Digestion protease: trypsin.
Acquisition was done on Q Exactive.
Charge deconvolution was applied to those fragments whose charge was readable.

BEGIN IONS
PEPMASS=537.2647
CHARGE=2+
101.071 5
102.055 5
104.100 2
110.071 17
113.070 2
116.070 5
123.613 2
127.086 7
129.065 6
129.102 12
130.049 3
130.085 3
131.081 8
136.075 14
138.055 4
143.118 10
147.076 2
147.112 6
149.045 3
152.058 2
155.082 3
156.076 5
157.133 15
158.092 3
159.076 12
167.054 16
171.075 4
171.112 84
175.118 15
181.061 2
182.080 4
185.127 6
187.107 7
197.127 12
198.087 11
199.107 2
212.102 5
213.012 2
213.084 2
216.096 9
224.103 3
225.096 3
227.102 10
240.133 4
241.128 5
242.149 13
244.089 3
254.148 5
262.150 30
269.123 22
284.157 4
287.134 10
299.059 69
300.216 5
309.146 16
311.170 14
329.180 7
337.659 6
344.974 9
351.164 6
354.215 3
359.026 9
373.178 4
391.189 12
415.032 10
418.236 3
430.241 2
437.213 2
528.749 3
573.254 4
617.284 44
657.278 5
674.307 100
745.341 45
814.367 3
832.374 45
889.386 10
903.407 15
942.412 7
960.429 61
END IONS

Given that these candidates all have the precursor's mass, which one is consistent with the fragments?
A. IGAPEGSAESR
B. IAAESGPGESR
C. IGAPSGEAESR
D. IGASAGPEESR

It's D: IGASAGPEESR.

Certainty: near certain
What each peak is:
- y1 +R, 175.118
- y2 +S, 262.150
- y3 +E, 391.189
- y5 +PE, 617.284
- y5++, 309.146
- y6 +G, 674.307
- y6++, 337.659
- y7 +A, 745.341
- y7++, 373.178
- y8 +S, 832.374
- y9 +A, 903.407
- y10 +G, 960.429
- b2 +IG, 171.112
- b3 +A, 242.149
- b4 +S, 329.180
- y1-NH3, 158.092
- y6-NH3, 657.278
- y8-H2O, 814.367
- y10-H2O, 942.412
- b4-H2O, 311.170
- a2, 143.118
- p-NH3++, 528.749
- int GA-CO, 101.071
- int GP-CO, 127.086
- int GA, 129.065
- int AS-CO, 131.081
- int GP, 155.082
- int AS, 159.076
- int GAS-H2O, 198.087
- int PE-CO, 199.107
- int GAS, 216.096
- int PE, 227.102
- int GASA, 287.134
- immonium E, 102.055